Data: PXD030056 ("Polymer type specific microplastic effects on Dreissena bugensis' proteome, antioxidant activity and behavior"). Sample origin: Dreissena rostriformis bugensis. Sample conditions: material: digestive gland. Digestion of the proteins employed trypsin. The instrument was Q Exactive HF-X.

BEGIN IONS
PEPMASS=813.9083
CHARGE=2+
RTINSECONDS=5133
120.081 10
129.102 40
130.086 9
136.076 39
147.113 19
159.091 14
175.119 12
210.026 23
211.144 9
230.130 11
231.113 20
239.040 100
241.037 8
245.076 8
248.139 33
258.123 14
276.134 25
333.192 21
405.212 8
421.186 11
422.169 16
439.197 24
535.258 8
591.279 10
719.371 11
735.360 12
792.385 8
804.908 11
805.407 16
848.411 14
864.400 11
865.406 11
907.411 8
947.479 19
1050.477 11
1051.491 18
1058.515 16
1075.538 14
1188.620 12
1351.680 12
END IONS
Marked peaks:
147.113 → y1 +K
333.192 → y2 +W
591.279 → y4 +EE
719.371 → y5 +K
848.411 → y6 +E
947.479 → y7 +V
1075.538 → y8 +Q
1188.620 → y9 +I
1351.680 → y10 +Y
276.134 → b2 +QF
439.197 → b3 +Y
129.102 → y1-H2O
130.086 → y1-NH3
1058.515 → y8-NH3
258.123 → b2-H2O
421.186 → b3-H2O
422.169 → b3-NH3
535.258 → b4-NH3
248.139 → a2
804.908 → parent-H2O²⁺
805.407 → parent-NH3²⁺
405.212 → int. YIQ
120.081 → imm. F
136.076 → imm. Y
159.091 → imm. W
Sequences that fit:
* QFYIQVEKEEWK (prob. 99%)
Modifications: none
Chemical formula: C77H111N17O22
Error: -4.2 ppm
Matched intensity: 62%
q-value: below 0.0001
Protein: RNA helicase (DPMN_140832, A0A9D4G8B3)
Neutral mass: 1625.802 Da
Order not shown by the fragments: Q1-F2